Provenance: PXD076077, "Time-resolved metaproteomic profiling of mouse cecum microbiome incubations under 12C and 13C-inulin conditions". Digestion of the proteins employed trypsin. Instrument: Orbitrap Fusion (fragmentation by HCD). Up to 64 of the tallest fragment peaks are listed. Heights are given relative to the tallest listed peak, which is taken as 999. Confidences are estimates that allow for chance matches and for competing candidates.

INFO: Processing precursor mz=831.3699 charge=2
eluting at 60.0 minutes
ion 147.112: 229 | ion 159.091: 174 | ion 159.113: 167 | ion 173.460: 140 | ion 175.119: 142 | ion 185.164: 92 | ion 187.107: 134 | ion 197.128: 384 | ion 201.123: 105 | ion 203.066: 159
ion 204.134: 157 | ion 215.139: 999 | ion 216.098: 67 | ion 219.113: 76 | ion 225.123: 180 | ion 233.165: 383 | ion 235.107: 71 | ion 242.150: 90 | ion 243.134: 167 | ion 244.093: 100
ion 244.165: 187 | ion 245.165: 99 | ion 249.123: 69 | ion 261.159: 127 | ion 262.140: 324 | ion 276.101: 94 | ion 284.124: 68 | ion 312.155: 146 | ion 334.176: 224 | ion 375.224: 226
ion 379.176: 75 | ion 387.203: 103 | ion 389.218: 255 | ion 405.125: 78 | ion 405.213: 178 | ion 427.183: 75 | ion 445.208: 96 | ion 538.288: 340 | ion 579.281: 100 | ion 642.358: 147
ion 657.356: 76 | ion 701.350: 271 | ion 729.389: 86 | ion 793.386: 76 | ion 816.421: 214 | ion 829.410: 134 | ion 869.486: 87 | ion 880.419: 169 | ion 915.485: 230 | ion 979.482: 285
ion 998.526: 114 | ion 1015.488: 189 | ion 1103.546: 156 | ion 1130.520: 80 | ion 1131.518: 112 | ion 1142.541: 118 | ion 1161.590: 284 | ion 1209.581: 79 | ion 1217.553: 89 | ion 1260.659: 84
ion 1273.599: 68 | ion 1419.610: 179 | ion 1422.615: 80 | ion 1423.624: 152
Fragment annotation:
y1	147.112
y2	262.140
y3	375.224
y4	538.288
y5	701.350
y6	829.410
y7	1015.488
y8	1130.520
y9	1217.553
y11	1419.610
b2	243.134
b2-H2O	225.123
b3-H2O	312.155
b4-H2O	427.183
a2	215.139
internal SDSD	405.125
immonium W	159.091
y8 isotope	1131.518
Top hit: ELSDSDWQYYLDK (prob. 99%)
Formula: C75H104N16O27; Mass error: -0.3 ppm; Explained intensity: 38%; Backbone bonds with an ion: 10 of 12; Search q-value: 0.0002; Measured neutral mass: 1660.725 Da